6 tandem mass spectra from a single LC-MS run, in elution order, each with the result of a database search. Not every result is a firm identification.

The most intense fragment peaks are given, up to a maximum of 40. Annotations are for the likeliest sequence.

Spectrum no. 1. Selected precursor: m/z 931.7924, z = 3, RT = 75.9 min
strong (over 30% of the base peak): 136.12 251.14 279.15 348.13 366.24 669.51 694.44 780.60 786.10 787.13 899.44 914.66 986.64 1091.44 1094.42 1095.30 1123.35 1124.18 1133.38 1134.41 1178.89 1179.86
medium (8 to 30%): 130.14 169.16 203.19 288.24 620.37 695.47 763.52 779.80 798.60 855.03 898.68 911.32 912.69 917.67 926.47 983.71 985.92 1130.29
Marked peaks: no ion series assigned
Possible sequences: unidentified

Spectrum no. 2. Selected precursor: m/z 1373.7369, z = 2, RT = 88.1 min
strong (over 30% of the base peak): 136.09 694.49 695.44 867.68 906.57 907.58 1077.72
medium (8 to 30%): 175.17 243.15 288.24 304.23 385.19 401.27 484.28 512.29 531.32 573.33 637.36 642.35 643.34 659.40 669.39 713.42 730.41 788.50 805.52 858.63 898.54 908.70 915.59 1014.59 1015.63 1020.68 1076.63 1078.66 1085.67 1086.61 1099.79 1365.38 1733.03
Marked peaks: 175.17 is y1 | 288.24 is y2 | 401.27 is y3 | 637.36 is y5 | 694.49 is y6 | 906.57 is y8 | 1020.68 is y9 | 1077.72 is y10 | 1733.03 is y16 | 304.23 is b3 | 531.32 is b5 | 659.40 is b6 | 730.41 is b7 | 915.59 is b9 | 1014.59 is b10 | 1085.67 is b11 | 1099.79 is y21-H2O++ | 642.35 is b6-NH3 | 713.42 is b7-NH3 | 898.54 is b9-NH3 | 695.44 is y6 isotope | 1078.66 is y10 isotope
Possible sequences:
1) FVGINQAGQVALLQ(+0.98)TQGNPDGHVILR [doubtful]
2) FVGINQAGQVALLQTQ(+0.98)GNPDGHVILR [doubtful]
3) FVGINQAGQVALLQTQGN(+0.98)PDGHVILR [doubtful]
4) FVGINQAGQVALLQTQGNPDGHVILR picked at isotope +1 [doubtful]

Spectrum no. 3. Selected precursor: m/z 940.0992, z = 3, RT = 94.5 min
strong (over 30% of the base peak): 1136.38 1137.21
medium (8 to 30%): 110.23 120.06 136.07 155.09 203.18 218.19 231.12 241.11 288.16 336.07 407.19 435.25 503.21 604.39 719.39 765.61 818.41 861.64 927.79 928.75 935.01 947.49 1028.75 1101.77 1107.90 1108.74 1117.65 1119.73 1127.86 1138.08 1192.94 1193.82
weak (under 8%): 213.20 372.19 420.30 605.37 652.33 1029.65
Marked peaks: 218.19 is y2 | 652.33 is y6 | 765.61 is y7 | 241.11 is b2 | 372.19 is b3 | 503.21 is b4 | 1119.73 is b21++ | 818.41 is y8-H2O | 213.20 is a2 | 136.07 is immonium Y
Possible sequences:
1) HCMMN[+0.9840]GLDSIGLTLQHDDAIAAYEAK [leaning]
2) HCMMNGLDSIGLTLQ[+0.9840]HDDAIAAYEAK [doubtful]
The fragments leave the site open.

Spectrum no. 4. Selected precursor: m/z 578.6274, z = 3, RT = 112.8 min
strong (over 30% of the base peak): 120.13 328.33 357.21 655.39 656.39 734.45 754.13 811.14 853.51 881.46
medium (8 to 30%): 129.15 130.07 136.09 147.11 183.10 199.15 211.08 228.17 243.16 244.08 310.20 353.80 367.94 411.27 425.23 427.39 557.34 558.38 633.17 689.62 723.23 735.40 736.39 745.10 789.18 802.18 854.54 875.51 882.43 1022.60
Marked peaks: 147.11 is y1 | 310.20 is y2 | 411.27 is y3 | 558.38 is y4 | 655.39 is y5 | 328.33 is y5++ | 853.51 is y7 | 427.39 is y7++ | 633.17 is y10++ | 689.62 is y11++ | 754.13 is y12++ | 811.14 is y13++ | 228.17 is b2 | 357.21 is b3 | 734.45 is b6 | 367.94 is b6++ | 881.46 is b7 | 129.15 is y1-H2O | 130.07 is y1-NH3 | 745.10 is y12-H2O++ | 211.08 is b2-NH3 | 120.13 is immonium F | 136.09 is immonium Y | 656.39 is y5 isotope | 735.40 is b6 isotope | 854.54 is y7 isotope | 882.43 is b7 isotope
Possible sequences:
1) LNELLEFPTPFTYK + a sodium ion in place of a proton (+21.982 Da) (site open) [fairly confident]

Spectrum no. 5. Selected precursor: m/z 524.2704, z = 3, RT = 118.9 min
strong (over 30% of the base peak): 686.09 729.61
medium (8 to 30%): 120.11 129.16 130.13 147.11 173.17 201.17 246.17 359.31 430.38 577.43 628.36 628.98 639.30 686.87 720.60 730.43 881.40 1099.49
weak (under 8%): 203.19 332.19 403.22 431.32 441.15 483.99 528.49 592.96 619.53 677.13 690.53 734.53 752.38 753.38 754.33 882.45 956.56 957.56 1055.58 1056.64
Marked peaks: 147.11 is y1 | 246.17 is y2 | 359.31 is y3 | 430.38 is y4 | 577.43 is y5 | 690.53 is y6 | 956.56 is y8 | 1055.58 is y9 | 528.49 is y9++ | 592.96 is y10++ | 628.36 is y11++ | 686.09 is y12++ | 729.61 is y13++ | 201.17 is b2 | 752.38 is b7 | 881.40 is b8 | 441.15 is b8++ | 129.16 is y1-H2O | 130.13 is y1-NH3 | 619.53 is y11-H2O++ | 720.60 is y13-H2O++ | 173.17 is a2 | 120.11 is immonium F | 431.32 is y4 isotope | 882.45 is b8 isotope | 957.56 is y8 isotope
Possible sequences:
1) LSDAEVDELFALVK, carrying a sodium ion in place of a proton (+21.982 Da) at an undetermined site [fairly confident]

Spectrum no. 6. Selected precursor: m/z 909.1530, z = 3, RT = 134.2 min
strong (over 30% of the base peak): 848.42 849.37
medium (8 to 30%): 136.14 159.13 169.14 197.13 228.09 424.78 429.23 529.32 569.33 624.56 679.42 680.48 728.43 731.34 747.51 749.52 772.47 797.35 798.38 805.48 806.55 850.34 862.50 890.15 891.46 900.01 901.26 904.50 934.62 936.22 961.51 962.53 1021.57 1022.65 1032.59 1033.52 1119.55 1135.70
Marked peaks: 848.42 is y7 | 424.78 is y7++ | 961.51 is y8 | 1032.59 is y9 | 1119.55 is y10 | 569.33 is b6 | 1021.57 is b10 | 624.56 is b12++ | 136.14 is immonium Y | 849.37 is y7 isotope | 962.53 is y8 isotope | 1033.52 is y9 isotope
Possible sequences:
1) SLGPDVPELIILPVYSALPSEMQTR [fairly confident]
Elemental formula: C123H201N29O38S

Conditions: Enzyme used for proteolysis: trypsin. Mass spectrometer Orbitrap Fusion, fragmentation HCD. Expect fragment mass errors of up to 0.5 m/z.